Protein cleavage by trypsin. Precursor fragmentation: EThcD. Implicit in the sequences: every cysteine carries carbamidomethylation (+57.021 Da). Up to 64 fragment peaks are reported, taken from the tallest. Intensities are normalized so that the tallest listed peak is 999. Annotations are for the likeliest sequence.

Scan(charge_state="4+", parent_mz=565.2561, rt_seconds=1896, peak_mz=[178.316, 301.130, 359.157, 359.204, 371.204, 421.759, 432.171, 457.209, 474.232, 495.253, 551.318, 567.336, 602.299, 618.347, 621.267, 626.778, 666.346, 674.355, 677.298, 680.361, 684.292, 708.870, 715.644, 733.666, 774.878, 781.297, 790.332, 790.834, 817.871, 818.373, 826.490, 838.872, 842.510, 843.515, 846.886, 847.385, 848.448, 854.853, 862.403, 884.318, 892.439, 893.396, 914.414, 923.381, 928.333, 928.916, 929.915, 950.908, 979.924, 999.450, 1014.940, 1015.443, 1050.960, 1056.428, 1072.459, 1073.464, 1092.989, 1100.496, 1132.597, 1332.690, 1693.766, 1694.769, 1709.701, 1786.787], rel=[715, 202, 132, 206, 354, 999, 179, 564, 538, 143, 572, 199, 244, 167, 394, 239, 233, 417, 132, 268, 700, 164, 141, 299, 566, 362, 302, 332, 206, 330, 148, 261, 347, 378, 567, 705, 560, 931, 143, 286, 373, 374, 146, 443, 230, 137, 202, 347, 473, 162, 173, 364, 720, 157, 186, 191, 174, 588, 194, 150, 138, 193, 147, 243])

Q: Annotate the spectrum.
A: y(5) 567.336, y(12)++ 674.355, z(5) 551.318, z(6) 680.361, z(8) 892.439, z(11)++ 602.299, z(12)++ 666.346, z(15)++ 893.396, z(16)++ 950.908, z(17)++ 1014.940, b(4) 457.209, c(3) 359.204, c(4) 474.232, c(5) 621.267, c(6) 781.297, c(7) 928.333, c(8) 1056.428, c(10)++ 626.778, c(11)++ 684.292, c(13)++ 790.332, c(14)++ 854.853, c(15)++ 923.381, c(16)++ 979.924, c(17)++ 1015.443, c(17)+++ 677.298, c(18)++ 1050.960, z(12)+H 1332.690, z(15)+H 1786.787, c(13)++ M+1 790.834

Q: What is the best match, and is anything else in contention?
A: VNQDM[Oxidation]CM[Oxidation]KVPDDPEHLAAR
Certainty: confident
Alternative assignments: n/a